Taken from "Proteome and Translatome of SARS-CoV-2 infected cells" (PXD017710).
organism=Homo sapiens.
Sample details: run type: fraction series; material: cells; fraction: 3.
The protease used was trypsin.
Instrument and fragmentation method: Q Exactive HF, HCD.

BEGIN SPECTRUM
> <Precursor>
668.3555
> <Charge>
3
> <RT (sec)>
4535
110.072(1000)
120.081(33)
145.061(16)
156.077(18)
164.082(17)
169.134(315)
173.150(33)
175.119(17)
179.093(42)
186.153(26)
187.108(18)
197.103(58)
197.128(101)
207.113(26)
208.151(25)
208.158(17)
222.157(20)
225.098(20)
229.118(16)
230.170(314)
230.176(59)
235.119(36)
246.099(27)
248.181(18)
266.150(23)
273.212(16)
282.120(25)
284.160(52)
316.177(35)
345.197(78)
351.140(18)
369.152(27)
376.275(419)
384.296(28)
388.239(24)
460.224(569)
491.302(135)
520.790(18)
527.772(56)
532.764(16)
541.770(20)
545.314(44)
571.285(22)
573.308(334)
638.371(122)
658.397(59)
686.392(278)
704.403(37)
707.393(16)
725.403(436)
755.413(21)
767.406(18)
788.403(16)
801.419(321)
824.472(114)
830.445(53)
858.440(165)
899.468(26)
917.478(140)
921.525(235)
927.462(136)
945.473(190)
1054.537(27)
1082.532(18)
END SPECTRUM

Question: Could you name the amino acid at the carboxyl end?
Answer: K, that is, lysine.

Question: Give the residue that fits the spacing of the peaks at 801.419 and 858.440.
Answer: The interval measures 57.021 and matches glycine (G), residue mass 57.021.

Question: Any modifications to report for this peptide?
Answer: Yes, the peptide carries a TMT 6/10/11-plex tag on the N-terminus, deamidation on N5 and a TMT 6/10/11-plex tag on K14.

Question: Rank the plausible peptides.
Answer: (tmt)-DDILN(deam)GSHPVSFDK(tmt), almost certain

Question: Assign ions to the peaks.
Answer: imm. H at 110.07 | b2 at 460.22 | y4 at 725.40 | y1 at 376.28 | b3 at 573.31 | b5 at 801.42 | internal PV-CO at 169.13 | tag ion at 230.17 | b4 at 686.39 | y6 at 921.53 | b7 at 945.47 | b6 at 858.44 | a7 at 917.48 | b7-H2O at 927.46 | y2 at 491.30 | y3 at 638.37 | y5 at 824.47 | internal PV at 197.13 | b1 at 345.20 | a4 at 658.40 | internal SH-CO at 197.10 | a6 at 830.45 | internal PVS at 284.16 | a3 at 545.31 | internal HP at 235.12 | imm. F at 120.08 | a8 at 1054.54 | internal GSH at 282.12 | internal PVS-H2O at 266.15 | b8^2+ at 541.77 | internal SH at 225.10 | b8 at 1082.53 | internal VS at 187.11 | y7-H2O^2+ at 520.79 | y4-H2O at 707.39 | internal DI at 229.12 | b8-H2O^2+ at 532.76 | internal GS at 145.06

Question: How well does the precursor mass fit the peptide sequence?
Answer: +1.7 ppm, based on a calculated m/z of 668.3544.

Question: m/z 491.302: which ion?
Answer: The signal at m/z 491.302 corresponds to y2, namely the last 2 residues (DK), charge 1+.